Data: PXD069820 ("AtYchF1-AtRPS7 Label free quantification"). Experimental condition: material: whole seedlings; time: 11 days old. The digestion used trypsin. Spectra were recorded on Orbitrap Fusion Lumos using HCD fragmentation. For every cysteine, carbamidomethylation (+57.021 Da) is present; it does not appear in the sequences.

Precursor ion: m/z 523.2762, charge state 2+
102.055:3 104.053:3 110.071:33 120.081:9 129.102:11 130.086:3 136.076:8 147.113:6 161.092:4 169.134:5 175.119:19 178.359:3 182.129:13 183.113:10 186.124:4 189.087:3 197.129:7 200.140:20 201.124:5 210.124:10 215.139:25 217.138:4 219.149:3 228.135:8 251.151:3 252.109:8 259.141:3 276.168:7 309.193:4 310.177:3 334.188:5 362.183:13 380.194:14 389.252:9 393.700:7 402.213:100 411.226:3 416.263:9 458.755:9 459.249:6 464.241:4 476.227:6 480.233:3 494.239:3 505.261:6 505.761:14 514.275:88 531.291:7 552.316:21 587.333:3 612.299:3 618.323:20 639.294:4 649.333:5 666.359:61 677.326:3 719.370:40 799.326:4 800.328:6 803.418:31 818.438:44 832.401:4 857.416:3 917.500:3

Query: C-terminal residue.
R, that is, arginine.

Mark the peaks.
175.12 -> y1, 276.17 -> y2, 389.25 -> y3, 552.32 -> y4, 666.36 -> y5, 803.42 -> y6, 402.21 -> y6++, 458.76 -> y7++, 380.19 -> b3, 494.24 -> b4, 259.14 -> y2-NH3, 649.33 -> y5-NH3, 393.70 -> y6-NH3++, 362.18 -> b3-H2O, 476.23 -> b4-H2O, 639.29 -> b5-H2O, 102.06 -> a1, 215.14 -> a2, 514.28 -> p-H2O++, 251.15 -> int IH, 252.11 -> int HN, 110.07 -> H immonium, 136.08 -> Y immonium

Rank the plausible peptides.
EIHNYLTR
P(correct): 99%

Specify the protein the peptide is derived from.
Proteasome subunit beta type-4 (PBG1, Q7DLR9), residues 110 to 117 (other genes whose proteins hold it: 1).

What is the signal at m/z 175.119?
m/z 175.119 is y1: the last residue (R), charge 1+.

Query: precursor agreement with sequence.
Computed m/z 523.2749, giving +2.5 ppm error.

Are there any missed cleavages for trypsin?
There are none.